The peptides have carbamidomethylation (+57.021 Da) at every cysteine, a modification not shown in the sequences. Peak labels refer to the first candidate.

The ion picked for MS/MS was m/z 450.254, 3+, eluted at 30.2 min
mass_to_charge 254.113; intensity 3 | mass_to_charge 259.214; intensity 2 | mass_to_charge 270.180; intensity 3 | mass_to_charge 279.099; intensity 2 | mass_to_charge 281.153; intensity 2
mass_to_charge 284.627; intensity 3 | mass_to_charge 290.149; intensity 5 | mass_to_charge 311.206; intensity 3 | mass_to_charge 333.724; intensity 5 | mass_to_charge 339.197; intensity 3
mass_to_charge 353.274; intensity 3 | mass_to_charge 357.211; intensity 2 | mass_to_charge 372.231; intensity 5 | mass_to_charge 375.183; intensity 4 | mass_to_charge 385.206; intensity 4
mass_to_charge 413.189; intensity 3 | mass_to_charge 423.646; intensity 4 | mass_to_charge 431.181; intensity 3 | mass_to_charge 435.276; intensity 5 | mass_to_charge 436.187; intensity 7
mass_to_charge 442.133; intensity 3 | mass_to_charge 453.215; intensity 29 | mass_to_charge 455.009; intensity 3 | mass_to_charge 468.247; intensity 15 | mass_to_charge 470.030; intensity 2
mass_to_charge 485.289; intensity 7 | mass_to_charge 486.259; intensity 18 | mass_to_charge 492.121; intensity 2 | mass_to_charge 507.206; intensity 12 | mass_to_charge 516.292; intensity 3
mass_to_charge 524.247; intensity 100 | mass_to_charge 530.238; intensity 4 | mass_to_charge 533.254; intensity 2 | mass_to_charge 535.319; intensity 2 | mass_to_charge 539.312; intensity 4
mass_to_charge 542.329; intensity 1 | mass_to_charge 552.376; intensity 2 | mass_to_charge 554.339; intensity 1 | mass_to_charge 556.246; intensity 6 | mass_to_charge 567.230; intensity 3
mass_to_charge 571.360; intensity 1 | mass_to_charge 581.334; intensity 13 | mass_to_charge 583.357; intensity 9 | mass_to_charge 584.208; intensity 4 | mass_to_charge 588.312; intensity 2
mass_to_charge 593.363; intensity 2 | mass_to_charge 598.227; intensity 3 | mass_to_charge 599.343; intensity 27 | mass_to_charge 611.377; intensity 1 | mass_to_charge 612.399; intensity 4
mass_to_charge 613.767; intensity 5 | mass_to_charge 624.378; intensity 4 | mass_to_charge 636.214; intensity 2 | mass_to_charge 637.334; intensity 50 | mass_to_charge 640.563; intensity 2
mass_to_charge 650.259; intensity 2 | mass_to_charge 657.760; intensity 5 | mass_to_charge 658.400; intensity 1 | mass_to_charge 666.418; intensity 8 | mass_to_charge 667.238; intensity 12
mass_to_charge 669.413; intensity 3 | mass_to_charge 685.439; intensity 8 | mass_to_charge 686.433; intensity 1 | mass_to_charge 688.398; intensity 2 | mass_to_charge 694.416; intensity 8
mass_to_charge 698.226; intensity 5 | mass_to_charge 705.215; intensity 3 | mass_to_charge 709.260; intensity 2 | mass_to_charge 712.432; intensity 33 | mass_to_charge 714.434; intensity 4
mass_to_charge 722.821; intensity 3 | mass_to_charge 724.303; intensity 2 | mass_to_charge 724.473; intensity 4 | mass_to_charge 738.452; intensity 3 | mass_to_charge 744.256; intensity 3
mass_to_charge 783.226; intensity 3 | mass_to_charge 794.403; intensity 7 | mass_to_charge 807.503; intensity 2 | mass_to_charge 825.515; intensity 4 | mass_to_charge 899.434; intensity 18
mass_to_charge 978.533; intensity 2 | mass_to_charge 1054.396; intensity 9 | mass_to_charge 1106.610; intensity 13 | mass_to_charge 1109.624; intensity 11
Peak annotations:
y2 +DR 290.15
y3 +Y 453.22
y4 +A 524.25
y5 +L 637.33
y8 +DIL 978.53
y9 +K 1106.61
b4 486.26
b5 +I 599.34
b6 +L 712.43
b7 +L 825.52
y3-NH3 436.19
y4-NH3^2 254.11
b4-H2O 468.25
b5-H2O 581.33
b6-H2O 694.42
b7-H2O 807.50
YD internal 279.10
Call: EIKDILLAYDR (0.99)
PTMs: none; Molecular formula: C61H101N15O19; Calculated monoisotopic mass: 1347.7398 Da; Share of listed intensity explained: 55%; Backbone bonds with an ion: 8 of 10; Order taken from the database: E1-I2, D10-R11

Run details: The sample comes from Phytophthora nicotianae. Sample details: material: zoospore flagella membrane fraction; time: zoospore stage; medium: V8 liquid medium, then 2% water agar for 7 days, zoospores released in water; extract: membrane-enriched (Mem-PER), SDS-PAGE gel band in-gel tryptic digest. The peptides come from proteins digested with trypsin. Which instrument? timsTOF Pro.